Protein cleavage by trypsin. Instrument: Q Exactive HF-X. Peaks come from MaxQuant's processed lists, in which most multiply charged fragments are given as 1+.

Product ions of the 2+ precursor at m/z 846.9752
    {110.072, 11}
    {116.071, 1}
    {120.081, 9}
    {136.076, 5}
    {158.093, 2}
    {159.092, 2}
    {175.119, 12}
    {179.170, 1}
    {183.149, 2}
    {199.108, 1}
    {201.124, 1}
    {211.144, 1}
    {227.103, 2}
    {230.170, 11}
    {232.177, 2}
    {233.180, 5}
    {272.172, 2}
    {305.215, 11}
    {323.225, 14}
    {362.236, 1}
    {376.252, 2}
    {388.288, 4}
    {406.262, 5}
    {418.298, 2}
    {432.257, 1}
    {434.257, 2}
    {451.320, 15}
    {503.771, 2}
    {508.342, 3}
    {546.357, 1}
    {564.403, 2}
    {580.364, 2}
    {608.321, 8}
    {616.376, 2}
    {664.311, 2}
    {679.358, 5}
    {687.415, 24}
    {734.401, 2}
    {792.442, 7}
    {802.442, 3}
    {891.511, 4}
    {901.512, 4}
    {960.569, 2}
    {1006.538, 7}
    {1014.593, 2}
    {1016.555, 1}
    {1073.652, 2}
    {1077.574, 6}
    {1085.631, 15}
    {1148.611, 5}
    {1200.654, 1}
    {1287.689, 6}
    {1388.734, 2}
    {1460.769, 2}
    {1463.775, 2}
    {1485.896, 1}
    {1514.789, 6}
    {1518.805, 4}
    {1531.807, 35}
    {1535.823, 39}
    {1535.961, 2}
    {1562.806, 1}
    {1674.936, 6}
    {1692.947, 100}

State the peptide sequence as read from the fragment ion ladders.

The neutral mass is 1691.936 Da for the 2+ precursor at m/z 846.9752.

y series | from C-terminus | start H2O + H+ (19.018):
y1 175.119: +156.101 = R
y? 432.257: +257.138 = tentatively R + T, order unknown
y? 616.376: +184.119 = tentatively A + L/I, order unknown
y? 687.415: +71.039 = A
y? 802.442: +115.027 = D
y? 901.512: +99.070 = V
y? 1014.593: +113.081 = L/I
y? 1085.631: +71.038 = A
y? 1200.654: +115.023 = D
y? 1287.689: +87.035 = S
Taking the last y ion from MH+ leaves 405.25 = T with the terminal +304.21

b series, N-terminal residue first, counted from a proton (1.007):
b1 406.262: +405.255 = T with the terminal +304.21
b3 608.321: +202.059 = tentatively A + M, or D + S, order unknown
b4 679.358: +71.037 = A
b5 792.442: +113.084 = L/I
b6 891.511: +99.069 = V
b7 1006.538: +115.027 = D
b8 1077.574: +71.036 = A
b9 1148.611: +71.037 = A

b 1148.611 plus y 432.257 differs from the neutral mass plus two protons by 113.08 = L/I

Putting the steps together: [+304.2071]-TSDALVDAAL(257.138 Da)R. This is not a full sequence. Any L could be I.

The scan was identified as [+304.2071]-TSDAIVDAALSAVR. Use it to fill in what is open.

- SAV: calculated 257.138, observed 257.138
Calculated mass 1691.938 Da; observed 1691.936 Da.

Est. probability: 99%
Identified fragments:
1692.947 → p
687.415 → y7
1085.631 → y11
175.119 → y1
305.215 → whole tag
608.321 → b3
792.442 → b5
1006.538 → b7
1077.574 → b8
1287.689 → y13
1148.611 → b9
679.358 → b4
406.262 → b1
891.511 → b6
901.512 → y9
802.442 → y8
158.093 → y1-NH3
1014.593 → y10
616.376 → y6
432.257 → y4
1200.654 → y12